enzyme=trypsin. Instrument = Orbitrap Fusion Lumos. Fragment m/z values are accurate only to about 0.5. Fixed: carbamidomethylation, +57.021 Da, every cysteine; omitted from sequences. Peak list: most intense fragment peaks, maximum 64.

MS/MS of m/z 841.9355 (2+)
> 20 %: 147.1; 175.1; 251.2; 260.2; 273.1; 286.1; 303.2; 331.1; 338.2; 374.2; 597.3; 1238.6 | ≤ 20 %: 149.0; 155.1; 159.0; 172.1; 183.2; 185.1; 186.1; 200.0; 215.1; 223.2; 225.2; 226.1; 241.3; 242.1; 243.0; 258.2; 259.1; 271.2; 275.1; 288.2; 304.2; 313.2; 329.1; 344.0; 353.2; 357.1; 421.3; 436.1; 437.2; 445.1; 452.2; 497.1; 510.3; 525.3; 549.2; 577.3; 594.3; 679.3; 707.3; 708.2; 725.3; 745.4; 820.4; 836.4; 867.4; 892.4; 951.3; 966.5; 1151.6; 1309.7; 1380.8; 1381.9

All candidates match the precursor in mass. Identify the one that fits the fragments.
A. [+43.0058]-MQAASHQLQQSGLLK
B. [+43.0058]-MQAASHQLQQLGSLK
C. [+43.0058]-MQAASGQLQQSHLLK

Choice C ([+43.0058]-MQAASGQLQQSHLLK).

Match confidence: probable
Annotation: 303.2 -> b2, 374.2 -> b3, 260.2 -> y2, 175.1 -> b1, 147.1 -> y1 or a1, 597.3 -> y5, 1238.6 -> y11, 286.1 -> b2-NH3, 510.3 -> y4, 836.4 -> y7-NH3, 275.1 -> a2, 357.1 -> b3-NH3, 707.3 -> y6-H2O, 966.5 -> y8, 1151.6 -> y10, 725.3 -> y6, 445.1 -> b4, 242.1 -> y2-H2O, 1309.7 -> y12, 1380.8 -> y13